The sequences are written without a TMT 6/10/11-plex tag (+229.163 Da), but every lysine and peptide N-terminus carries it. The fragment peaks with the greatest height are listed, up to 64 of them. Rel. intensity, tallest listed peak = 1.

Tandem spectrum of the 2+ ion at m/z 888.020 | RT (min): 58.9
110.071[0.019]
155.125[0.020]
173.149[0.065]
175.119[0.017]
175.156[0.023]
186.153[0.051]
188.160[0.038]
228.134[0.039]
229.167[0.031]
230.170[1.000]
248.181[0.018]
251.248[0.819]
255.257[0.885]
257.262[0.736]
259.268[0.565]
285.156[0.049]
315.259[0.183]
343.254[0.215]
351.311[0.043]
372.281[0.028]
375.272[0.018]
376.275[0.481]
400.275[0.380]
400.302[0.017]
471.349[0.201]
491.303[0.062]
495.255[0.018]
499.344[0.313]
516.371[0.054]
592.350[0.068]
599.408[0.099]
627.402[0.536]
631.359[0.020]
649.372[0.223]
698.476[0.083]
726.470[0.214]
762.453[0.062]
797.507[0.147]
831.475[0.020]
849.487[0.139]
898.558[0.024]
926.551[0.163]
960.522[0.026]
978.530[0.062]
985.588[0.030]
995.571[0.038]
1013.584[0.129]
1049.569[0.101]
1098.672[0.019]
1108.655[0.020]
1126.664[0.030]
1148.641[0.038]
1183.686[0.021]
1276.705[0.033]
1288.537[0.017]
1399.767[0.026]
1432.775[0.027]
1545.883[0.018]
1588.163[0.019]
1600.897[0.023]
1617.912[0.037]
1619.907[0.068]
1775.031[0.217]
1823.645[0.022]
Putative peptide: LGVQVAESIGTDK
Estimated confidence: 0.99
Runners-up: nothing close
Molecular formula: C72[13C]8H137N17[15N]2O25
Calculated monoisotopic mass: 1774.0242 Da
Bond coverage: 12 of 12
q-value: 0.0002
Source protein: Short-chain alcohol dehydrogenase (KIW84_012208, A0A9D5BH61)
Position in protein: 52-64
Fragment matches: 228.13 (int. VQ); 230.17 (intact tag); 285.16 (int. GVQ); 315.26 (a1); 343.25 (b1); 372.28 (a2); 376.28 (y1); 400.28 (b2); 471.35 (a3); 491.30 (y2); 499.34 (b3); 592.35 (y3); 599.41 (a4); 627.40 (b4); 631.36 (y4-H2O); 649.37 (y4); 698.48 (a5); 726.47 (b5); 762.45 (y5); 797.51 (b6); 831.48 (y6-H2O); 849.49 (y6); 898.56 (a7); 926.55 (b7); 960.52 (y7-H2O); 978.53 (y7); 985.59 (a8); 995.57 (b8-H2O); 1013.58 (b8); 1049.57 (y8); 1098.67 (a9); 1108.66 (b9-H2O); 1126.66 (b9); 1148.64 (y9); 1183.69 (b10); 1276.71 (y10); 1399.77 (b12); 1432.78 (y12); 1775.03 (parent)

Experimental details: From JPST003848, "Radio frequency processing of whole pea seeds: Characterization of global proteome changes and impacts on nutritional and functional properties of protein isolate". The analysed material came from Lathyrus oleraceus subsp. oleraceus. The digesting enzyme was trypsin. Run on Q Exactive.